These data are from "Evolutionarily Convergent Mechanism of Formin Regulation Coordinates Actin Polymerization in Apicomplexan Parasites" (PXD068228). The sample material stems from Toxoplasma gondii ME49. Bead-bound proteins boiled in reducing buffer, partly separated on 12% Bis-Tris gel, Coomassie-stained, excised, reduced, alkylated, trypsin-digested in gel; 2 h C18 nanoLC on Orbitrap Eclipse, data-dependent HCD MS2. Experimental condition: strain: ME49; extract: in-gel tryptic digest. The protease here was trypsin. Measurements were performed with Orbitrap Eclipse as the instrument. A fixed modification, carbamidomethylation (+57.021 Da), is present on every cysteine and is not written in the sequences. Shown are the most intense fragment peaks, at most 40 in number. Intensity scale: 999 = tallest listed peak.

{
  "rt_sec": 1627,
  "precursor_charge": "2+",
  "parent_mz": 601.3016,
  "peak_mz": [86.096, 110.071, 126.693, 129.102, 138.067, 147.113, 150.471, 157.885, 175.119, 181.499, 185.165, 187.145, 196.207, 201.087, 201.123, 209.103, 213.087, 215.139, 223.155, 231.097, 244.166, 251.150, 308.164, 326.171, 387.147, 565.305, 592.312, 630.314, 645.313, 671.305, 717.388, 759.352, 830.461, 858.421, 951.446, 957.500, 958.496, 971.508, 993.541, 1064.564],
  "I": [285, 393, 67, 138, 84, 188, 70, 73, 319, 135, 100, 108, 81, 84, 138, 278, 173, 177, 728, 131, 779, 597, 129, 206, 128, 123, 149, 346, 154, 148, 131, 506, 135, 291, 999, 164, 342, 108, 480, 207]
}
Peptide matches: {"ETLVEGEAEPK": "99%"}
Molecular formula: C51H84N12O21 | Mass error: +1.0 ppm | Explained intensity: 32% | Cleavages seen: 6 of 10 | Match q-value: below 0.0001 | Protein's organism: Toxoplasma gondii | Measured neutral mass: 1200.589 Da | Stretches of unproven order: E1-T2, G6-E9
Peak labels: imm(L/I) = 86.096 | y1-H2O = 129.102 | y1 = 147.113 | b2-H2O = 213.087 | b2 = 231.097 | y2 = 244.166 | b3-H2O = 326.171 | y6 = 630.314 | y7 = 759.352 | y8 = 858.421 | y9 = 971.508